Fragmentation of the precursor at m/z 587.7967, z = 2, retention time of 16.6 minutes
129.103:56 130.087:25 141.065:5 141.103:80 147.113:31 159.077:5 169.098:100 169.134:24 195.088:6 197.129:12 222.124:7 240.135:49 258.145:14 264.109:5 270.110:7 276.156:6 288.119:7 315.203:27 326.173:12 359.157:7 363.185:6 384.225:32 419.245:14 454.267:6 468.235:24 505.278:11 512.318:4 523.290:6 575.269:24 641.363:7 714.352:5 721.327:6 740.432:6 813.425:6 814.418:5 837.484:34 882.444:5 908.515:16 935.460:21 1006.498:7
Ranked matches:
1. APAPVEKS[+79.9663]PAK (confidence 99%)
Modified residues: phosphorylation on S8 | Theoretical neutral mass: 1173.5795 Da | Backbone bonds with an ion: 4 of 10 | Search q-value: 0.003
Peak annotations: 169.098 [b2]; 141.103 [a2]; 129.103 [y1-H2O]; 240.135 [b3]; 837.484 [y8-H3PO4]; 384.225 [y4-H3PO4]; 147.113 [y1]; 315.203 [y3]; 130.087 [y1-NH3]; 169.134 [internal PV-CO]; 468.235 [y8^2+]; 935.460 [y8]; 908.515 [y9-H3PO4]; 419.245 [y8-H3PO4^2+]; 258.145 [internal EK]; 197.129 [internal PV]; 326.173 [internal PVE]; 641.363 [y6-H3PO4]; 222.124 [b3-H2O]; 1006.498 [y9]; 454.267 [internal PVEK]; 721.327 [y6-H2O]; 740.432 [y7-H3PO4]; 512.318 [y5-H3PO4]

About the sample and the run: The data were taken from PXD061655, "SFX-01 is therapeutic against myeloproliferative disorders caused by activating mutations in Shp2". The material is from Mus musculus. Sample conditions: material: CD11b+ myeloid bone marrow cells; genotype: Ptpn11 D61G heterozygous; time: 2 h; medium: serum-free medium; extract: TiO2-enriched phosphopeptides. Peptides were produced with trypsin as the protease. The measurements were made on Q Exactive.